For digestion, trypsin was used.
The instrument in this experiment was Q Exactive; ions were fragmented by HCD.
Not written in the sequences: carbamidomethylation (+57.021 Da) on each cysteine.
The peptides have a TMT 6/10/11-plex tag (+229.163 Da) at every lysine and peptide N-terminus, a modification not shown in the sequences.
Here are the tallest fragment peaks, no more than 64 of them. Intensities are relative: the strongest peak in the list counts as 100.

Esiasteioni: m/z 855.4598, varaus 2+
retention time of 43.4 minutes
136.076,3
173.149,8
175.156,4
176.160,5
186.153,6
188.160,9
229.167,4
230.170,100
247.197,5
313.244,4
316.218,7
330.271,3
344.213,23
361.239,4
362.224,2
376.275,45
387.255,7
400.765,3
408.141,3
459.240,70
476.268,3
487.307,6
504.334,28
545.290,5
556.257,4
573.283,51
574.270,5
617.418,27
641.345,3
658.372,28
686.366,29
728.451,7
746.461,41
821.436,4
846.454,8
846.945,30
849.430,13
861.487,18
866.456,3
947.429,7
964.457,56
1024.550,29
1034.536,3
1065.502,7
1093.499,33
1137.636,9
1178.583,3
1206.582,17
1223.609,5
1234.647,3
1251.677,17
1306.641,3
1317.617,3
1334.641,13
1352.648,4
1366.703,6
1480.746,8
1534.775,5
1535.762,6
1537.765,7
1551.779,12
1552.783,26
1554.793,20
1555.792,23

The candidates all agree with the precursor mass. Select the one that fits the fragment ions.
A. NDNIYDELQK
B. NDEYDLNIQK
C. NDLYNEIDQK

Option A. Count of matched b and y ions: 18 for A, 10 for B and 10 for C.

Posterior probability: 99%
Ion assignments: cleaved tag 230.170, b2+ 459.240, b6+ 964.457, b3+ 573.283, y1+ 376.275, y4+ 746.461, b7+ 1093.499, prec-NH3++ 846.945, b4+ 686.366, y6+ 1024.550, y2+ 504.334, a4+ 658.372, y3+ 617.418, b1+ 344.213, y5+ 861.487, y8+ 1251.677, b8+ 1206.582, b5+ 849.430, b9+ 1334.641, y7+ 1137.636, prec-H2O++ 846.454, b6-NH3+ 947.429, y4-H2O+ 728.451, a1+ 316.218, a7+ 1065.502, y2-NH3+ 487.307, y9+ 1366.703, a3+ 545.290, b3-NH3+ 556.257, a5+ 821.436, internal YDE 408.141, y8-NH3+ 1234.647, a9+ 1306.641, b9-NH3+ 1317.617, Y immonium 136.076, a8+ 1178.583